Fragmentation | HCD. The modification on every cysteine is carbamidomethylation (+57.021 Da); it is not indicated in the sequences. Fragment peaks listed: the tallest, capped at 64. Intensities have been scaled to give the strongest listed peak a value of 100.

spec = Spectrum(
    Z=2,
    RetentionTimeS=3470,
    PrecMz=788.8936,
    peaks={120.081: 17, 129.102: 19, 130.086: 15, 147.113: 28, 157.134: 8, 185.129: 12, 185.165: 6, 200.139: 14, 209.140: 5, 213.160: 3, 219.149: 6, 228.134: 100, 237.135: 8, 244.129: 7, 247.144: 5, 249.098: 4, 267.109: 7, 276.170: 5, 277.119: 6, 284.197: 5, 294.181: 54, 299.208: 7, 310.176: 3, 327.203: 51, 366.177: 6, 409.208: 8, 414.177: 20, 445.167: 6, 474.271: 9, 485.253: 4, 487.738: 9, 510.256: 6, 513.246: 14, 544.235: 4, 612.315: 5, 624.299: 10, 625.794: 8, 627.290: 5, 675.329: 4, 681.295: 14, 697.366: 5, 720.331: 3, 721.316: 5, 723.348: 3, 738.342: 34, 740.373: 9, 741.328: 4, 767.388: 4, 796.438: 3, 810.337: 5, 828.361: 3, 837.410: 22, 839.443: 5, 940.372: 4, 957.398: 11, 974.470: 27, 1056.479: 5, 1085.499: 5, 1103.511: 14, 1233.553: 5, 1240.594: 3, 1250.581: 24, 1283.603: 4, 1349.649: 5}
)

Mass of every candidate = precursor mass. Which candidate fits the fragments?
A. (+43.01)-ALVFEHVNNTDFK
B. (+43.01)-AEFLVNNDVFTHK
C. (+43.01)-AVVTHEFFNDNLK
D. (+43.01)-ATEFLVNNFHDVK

Option A, (+43.01)-ALVFEHVNNTDFK.

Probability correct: 99%
Peak annotations: 147.113: y1 | 294.181: y2 | 409.208: y3 | 510.256: y4 | 624.299: y5 | 738.342: y6 | 837.410: y7 | 974.470: y8 | 487.738: y8(2+) | 1103.511: y9 | 1250.581: y10 | 625.794: y10(2+) | 1349.649: y11 | 675.329: y11(2+) | 228.134: b2 | 327.203: b3 | 474.271: b4 | 740.373: b6 | 839.443: b7 | 1283.603: b11 | 129.102: y1-18 | 130.086: y1-17 | 276.170: y2-18 | 720.331: y6-18 | 721.316: y6-17 | 1085.499: y9-18 | 1233.553: y10-17 | 200.139: a2 | 299.208: a3 | 185.165: internal-LV-28 | 209.140: internal-HV-28 | 213.160: internal-LV | 219.149: internal-VF-28 | 237.135: internal-HV | 247.144: internal-VF | 249.098: internal-EH-18 | 267.109: internal-EH | 277.119: internal-FE | 366.177: internal-EHV | 414.177: internal-FEH | 445.167: internal-NNTD | 513.246: internal-VFEH | 120.081: Imm-F